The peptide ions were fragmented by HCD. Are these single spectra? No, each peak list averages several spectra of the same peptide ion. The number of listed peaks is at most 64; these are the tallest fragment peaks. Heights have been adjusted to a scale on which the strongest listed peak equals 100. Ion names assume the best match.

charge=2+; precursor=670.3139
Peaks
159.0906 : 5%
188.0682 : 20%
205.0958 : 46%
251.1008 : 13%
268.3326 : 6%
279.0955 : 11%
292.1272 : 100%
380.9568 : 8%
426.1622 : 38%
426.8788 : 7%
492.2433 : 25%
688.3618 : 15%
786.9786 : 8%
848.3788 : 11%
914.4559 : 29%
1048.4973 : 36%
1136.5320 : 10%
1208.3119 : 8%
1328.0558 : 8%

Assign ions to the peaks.
imm(W) at 159.0906 | y1 at 205.0958 | a2 at 251.1008 | b2 at 279.0955 | y2 at 292.1272 | b3 at 426.1622 | y4 at 492.2433 | y6 at 688.3618 | b7 at 848.3788 | y8 at 914.4559 | b9 at 1048.4973

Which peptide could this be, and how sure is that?
DYFPEPVTVSW
Chance of being right: 0.99

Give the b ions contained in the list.
b2, b3, b7 and b9.

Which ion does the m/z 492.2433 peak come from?
The ion observed at m/z 492.2433 is y4. It represents the last 4 residues (TVSW), charge 1+.

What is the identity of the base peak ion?
m/z 292.1272 is assigned as y2, that is, the last 2 residues (SW), charge 1+.

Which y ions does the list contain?
y1, y2, y4, y6 and y8.